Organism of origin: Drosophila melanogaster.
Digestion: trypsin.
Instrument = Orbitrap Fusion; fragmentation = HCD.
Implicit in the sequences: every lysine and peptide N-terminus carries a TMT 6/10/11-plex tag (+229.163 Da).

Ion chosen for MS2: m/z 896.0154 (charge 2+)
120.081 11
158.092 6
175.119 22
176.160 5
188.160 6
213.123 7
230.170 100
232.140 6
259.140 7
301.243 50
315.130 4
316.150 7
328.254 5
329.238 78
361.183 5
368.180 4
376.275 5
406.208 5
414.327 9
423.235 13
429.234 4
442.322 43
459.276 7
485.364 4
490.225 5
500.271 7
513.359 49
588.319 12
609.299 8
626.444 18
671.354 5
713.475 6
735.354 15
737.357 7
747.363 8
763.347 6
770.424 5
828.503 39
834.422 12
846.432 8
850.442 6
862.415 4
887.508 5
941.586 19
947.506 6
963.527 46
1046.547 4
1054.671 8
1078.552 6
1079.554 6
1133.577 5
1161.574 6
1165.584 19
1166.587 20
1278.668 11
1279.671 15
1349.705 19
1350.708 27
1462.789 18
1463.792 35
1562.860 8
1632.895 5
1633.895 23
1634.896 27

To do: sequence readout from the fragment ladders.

Since the precursor at m/z 896.0154 has charge 2+, its neutral mass is 1790.016 Da.

y series, read from the C-terminus, starting from water plus a proton (19.018):
y1 175.119: +156.101 = R
y3 423.235: +248.116 = a gap (could be F + T, in either order)
y 609.299: +186.064 = a gap (could be W, or A + D, or E + G, in either order)
y 737.357: +128.058 = Q
y 850.442: +113.085 = L/I
y 963.527: +113.085 = L/I
y 1078.552: +115.025 = D
y 1165.584: +87.032 = S
y 1278.668: +113.084 = L/I
y 1349.705: +71.037 = A
y 1462.789: +113.084 = L/I
End of the y ladder to MH+: 328.23 = V with the terminal +229.16

b series, read from the N-terminus, beginning at a proton (1.007):
b1 329.238: +328.231 = V with the terminal +229.16
b2 442.322: +113.084 = L/I
b3 513.359: +71.037 = A
b4 626.444: +113.085 = L/I
b5 713.475: +87.031 = S
b6 828.503: +115.028 = D
b7 941.586: +113.083 = L/I
b8 1054.671: +113.085 = L/I

Together the steps give VLALSDLLQ[186.064][248.116]R, with each open stretch written as its mass. Mass does not tell L from I, so L stands for either.

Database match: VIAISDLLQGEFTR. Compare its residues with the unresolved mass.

GE weighs 186.064, for the gap of 186.064.
FT weighs 248.116, for the gap of 248.116.
Whole peptide: calculated 1790.014 Da, measured 1790.016.

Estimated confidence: 99%
Assigned peaks: 120.081 (F immonium) | 158.092 (y1-NH3) | 175.119 (y1) | 230.170 (whole tag) | 259.140 (y2-NH3) | 301.243 (a1) | 315.130 (int. QGE) | 316.150 (int. ISD) | 329.238 (b1) | 406.208 (y3-NH3) | 414.327 (a2) | 423.235 (y3) | 429.234 (int. ISDL) | 442.322 (b2) | 485.364 (a3) | 513.359 (b3) | 609.299 (y5) | 626.444 (b4) | 713.475 (b5) | 737.357 (y6) | 828.503 (b6) | 850.442 (y7) | 887.508 (prec-NH3 2+) | 941.586 (b7) | 963.527 (y8) | 1054.671 (b8) | 1078.552 (y9) | 1079.554 (y9 isotope) | 1165.584 (y10) | 1166.587 (y10 isotope) | 1278.668 (y11) | 1279.671 (y11 isotope) | 1349.705 (y12) | 1350.708 (y12 isotope) | 1462.789 (y13)